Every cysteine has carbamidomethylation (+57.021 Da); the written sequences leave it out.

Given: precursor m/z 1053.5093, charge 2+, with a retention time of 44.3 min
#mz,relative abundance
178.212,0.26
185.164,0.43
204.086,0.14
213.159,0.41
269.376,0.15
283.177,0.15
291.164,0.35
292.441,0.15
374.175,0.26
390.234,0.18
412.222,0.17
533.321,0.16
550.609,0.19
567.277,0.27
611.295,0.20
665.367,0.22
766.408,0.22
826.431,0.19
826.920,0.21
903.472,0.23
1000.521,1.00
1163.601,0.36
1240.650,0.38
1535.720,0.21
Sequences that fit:
1) IVETQNEEYPHTFQVSGK, probability 0.99
Precursor mass error: -1.2 ppm
Matched intensity: 59%
Source protein: FYVE, RhoGEF and PH domain-containing protein 4 (FGD4, Q96M96)
Location: 478-495
Interpreted peaks: 1000.52 [y9]; 185.16 [a2]; 213.16 [b2]; 1163.60 [y10]; 291.16 [y3]; 903.47 [y8]; 665.37 [y6]; 766.41 [y7]; 1535.72 [y13]; 611.30 [internal-PHTFQ]; 390.23 [y4]

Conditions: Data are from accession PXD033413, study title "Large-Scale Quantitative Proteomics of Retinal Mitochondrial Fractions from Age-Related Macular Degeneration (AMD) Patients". The biological source of the sample is Homo sapiens. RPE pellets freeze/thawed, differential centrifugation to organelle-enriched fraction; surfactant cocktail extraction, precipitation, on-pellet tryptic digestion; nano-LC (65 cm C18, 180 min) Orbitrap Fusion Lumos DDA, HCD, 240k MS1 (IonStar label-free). The protease here was trypsin. The instrument was Orbitrap Fusion Lumos.